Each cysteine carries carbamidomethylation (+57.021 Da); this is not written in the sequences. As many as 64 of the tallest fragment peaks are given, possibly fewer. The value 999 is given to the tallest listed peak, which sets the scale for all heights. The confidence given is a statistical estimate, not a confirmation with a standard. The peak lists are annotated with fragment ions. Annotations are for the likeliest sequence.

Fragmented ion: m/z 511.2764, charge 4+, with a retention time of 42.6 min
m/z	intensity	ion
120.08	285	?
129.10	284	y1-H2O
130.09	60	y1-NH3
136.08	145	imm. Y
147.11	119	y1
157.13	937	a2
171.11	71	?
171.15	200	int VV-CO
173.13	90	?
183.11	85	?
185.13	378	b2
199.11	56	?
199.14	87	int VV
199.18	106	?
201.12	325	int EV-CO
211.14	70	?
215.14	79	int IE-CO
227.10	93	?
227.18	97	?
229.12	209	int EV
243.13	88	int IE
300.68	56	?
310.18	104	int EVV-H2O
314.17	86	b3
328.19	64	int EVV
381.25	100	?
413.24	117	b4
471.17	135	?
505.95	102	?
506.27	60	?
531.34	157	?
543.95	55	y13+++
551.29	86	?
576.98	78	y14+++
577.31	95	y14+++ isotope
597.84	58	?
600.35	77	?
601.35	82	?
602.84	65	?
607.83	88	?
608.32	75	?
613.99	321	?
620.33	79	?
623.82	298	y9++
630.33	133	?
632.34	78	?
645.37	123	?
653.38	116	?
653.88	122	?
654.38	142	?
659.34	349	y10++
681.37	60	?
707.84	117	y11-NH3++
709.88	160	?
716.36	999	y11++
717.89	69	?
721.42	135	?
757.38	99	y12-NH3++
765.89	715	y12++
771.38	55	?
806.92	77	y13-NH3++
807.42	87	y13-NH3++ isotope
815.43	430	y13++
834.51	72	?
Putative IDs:
1. AIEVVVNAYEHIRWNTK, probability 99%
PTMs: none; Chemical formula: C93H144N26O26; Calculated mass: 2041.0745 Da; Mass error: +1.0 ppm; Share of listed intensity explained: 64%; Bonds covered: 8 of 16; Neutral mass: 2041.076 Da; Stretches of unproven order: A1-I2, Y9-T16

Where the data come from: Conditions of this sample: run type: standard. Fragment ions were generated by HCD. Sample: chemically synthesised peptides.